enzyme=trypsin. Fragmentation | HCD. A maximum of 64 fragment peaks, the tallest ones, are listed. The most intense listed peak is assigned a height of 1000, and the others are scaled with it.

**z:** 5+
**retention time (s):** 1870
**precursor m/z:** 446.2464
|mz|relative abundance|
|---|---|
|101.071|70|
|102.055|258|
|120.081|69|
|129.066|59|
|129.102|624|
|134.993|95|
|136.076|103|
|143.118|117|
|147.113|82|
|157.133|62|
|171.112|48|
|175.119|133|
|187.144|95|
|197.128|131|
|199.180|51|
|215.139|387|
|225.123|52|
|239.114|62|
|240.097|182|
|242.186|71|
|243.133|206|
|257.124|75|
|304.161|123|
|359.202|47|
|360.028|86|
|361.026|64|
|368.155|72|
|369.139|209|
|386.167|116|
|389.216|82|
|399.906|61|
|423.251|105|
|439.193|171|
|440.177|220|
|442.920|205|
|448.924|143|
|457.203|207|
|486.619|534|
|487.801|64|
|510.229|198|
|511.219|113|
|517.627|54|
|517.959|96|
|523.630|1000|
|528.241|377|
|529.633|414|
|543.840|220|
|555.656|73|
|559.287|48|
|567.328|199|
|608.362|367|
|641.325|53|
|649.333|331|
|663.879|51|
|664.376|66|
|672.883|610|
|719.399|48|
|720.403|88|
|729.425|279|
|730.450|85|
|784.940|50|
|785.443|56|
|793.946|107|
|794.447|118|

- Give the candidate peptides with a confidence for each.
  QQEAALELEELKKKREER - 99%

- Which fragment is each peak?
  672.883 is y10 2+, 486.619 is y11 3+, 529.633 is y12 3+, 215.139 is internal LE-CO, 528.241 is b5, 608.362 is y9 2+, 729.425 is y11 2+, 102.055 is imm. E, 440.177 is b4-NH3, 543.840 is y8 2+, 369.139 is b3-NH3, 457.203 is b4, 243.133 is internal LE, 567.328 is y13 3+, 510.229 is b5-H2O, 240.097 is b2-NH3, 439.193 is b4-H2O, 448.924 is y10 3+, 175.119 is y1, 304.161 is y2, 794.447 is y12 2+ 13C, 386.167 is b3, 511.219 is b5-NH3, 793.946 is y12 2+, 423.251 is y6 2+, 257.124 is b2, 368.155 is b3-H2O, 242.186 is internal LK, 101.071 is a1, 664.376 is y10-NH3 2+, 239.114 is b2-H2O, 785.443 is y12-H2O 2+ 13C, 641.325 is b6, 225.123 is internal LE-H2O, 663.879 is y10-H2O 2+, 784.940 is y12-H2O 2+, 359.202 is y5 2+